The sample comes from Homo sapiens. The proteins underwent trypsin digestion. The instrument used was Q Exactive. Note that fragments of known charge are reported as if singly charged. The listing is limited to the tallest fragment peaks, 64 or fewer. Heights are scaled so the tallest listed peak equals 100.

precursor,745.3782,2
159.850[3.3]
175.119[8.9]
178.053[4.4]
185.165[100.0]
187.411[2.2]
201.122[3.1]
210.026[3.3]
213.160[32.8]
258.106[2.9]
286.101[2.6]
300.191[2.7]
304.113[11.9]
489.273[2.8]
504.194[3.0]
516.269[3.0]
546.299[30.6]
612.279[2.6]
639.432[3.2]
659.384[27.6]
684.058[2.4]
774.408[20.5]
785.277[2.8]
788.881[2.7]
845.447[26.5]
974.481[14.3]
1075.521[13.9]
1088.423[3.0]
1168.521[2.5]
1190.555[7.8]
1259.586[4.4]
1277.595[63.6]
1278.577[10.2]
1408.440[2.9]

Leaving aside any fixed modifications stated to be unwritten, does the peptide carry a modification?
Negative.

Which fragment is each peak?
y1 at 175.119 | y4 at 489.273 | y5 at 546.299 | y6 at 659.384 | y7 at 774.408 | y8 at 845.447 | y9 at 974.481 | y10 at 1075.521 | y11 at 1190.555 | y12 at 1277.595 | b2 at 213.160 | b3 at 300.191 | b5 at 516.269 | y12-H2O at 1259.586 | a2 at 185.165 | int(IS) at 201.122 | int(SDT-H2O) at 286.101 | int(SDT) at 304.113

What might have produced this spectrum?
VISDTEADIGSNLR [very strong]